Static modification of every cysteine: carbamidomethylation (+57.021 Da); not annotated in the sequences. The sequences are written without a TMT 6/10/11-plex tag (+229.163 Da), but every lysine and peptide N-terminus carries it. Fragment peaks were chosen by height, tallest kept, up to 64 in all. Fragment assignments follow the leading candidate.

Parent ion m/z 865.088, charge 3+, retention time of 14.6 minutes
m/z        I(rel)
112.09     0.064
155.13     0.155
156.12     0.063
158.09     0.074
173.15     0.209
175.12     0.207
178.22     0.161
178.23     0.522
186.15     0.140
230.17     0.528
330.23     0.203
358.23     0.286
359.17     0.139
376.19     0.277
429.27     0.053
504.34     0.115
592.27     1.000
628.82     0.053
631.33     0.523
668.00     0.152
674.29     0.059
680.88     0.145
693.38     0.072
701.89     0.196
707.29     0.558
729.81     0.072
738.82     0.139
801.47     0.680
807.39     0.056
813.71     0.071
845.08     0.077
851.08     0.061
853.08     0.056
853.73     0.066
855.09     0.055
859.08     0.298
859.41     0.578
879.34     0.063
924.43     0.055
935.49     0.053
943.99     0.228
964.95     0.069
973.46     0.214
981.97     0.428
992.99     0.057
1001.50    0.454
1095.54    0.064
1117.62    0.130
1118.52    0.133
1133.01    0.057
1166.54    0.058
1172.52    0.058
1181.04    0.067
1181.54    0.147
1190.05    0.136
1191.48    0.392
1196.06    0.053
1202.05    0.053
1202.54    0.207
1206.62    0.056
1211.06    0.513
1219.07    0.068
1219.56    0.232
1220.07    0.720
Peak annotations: y1 +R 175.12; y3 +NS 376.19; y5 +SE 592.27; y6 +D 707.29; y8 +GD 879.34; y11 +PSQ 1191.48; y12++ +R 674.29; y13++ +E 738.82; y15++ +KE 981.97; y18++ +ASD 1118.52; b1 +Q 358.23; b2 +A 429.27; b4 +SD 631.33; b6 +KE 1117.62; b8++ +ER 701.89; b13++ 943.99; b14++ +D 1001.50; y1-NH3 158.09; y3-NH3 359.17; y13-H2O++ 729.81; y15-NH3++ 973.46; b8-NH3++ 693.38; b14-NH3++ 992.99; a1 330.23; precursor-H2O+++ 859.08; precursor-NH3+++ 859.41; R-NH3 immonium 112.09; cleaved tag 230.17
Proposed peptides:
- QASDKEERPSQGDDSENSR	99%
Share of listed intensity explained: 57%
Backbone bonds with an ion: 11 of 18
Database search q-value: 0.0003
Neutral mass: 2592.242 Da

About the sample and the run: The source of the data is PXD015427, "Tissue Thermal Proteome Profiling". organism=Rattus norvegicus. The proteins underwent trypsin digestion. How were the spectra acquired? On Q Exactive, using HCD.